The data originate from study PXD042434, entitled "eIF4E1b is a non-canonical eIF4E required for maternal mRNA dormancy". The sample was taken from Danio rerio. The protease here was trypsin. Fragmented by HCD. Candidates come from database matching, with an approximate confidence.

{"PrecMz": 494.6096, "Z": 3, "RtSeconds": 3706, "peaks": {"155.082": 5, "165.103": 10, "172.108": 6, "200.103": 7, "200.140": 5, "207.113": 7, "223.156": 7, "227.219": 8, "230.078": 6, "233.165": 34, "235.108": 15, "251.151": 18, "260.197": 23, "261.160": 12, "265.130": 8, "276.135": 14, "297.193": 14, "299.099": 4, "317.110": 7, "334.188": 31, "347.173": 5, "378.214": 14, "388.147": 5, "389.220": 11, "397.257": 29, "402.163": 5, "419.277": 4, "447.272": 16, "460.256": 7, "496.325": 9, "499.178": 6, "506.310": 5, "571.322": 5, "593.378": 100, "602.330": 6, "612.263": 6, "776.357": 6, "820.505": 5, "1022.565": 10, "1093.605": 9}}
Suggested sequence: IFQASDNIPVHLK
P(correct): 0.99
Modifications: none | Formula: C68H108N18O19 | Calculated mass: 1480.8038 Da | Precursor error: +2.1 ppm | Bond coverage: 9 of 12 | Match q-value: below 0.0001 | Measured neutral mass: 1480.807 Da | Stretches of unproven order: I1-F2, S5-D6, L12-K13
Explained peaks: y2 +LK = 260.197, y3 +H = 397.257, y4 +V = 496.325, y5 +P = 593.378, y5²⁺ = 297.193, y7 +NI = 820.505, y9 +SD = 1022.565, y10 +A = 1093.605, b2 +IF = 261.160, b3 +Q = 389.220, b4 +A = 460.256, b7 +SDN = 776.357, y11-H2O²⁺ = 602.330, a2 = 233.165, internal-QA-CO = 172.108, internal-QA = 200.103, internal-HL-CO = 223.156, internal-DN = 230.078, internal-HL = 251.151, internal-FQ = 276.135, internal-SDN-H2O = 299.099, internal-SDN = 317.110, internal-PVH = 334.188, internal-FQA = 347.173, internal-ASDN = 388.147, internal-QASD = 402.163, internal-IPVH = 447.272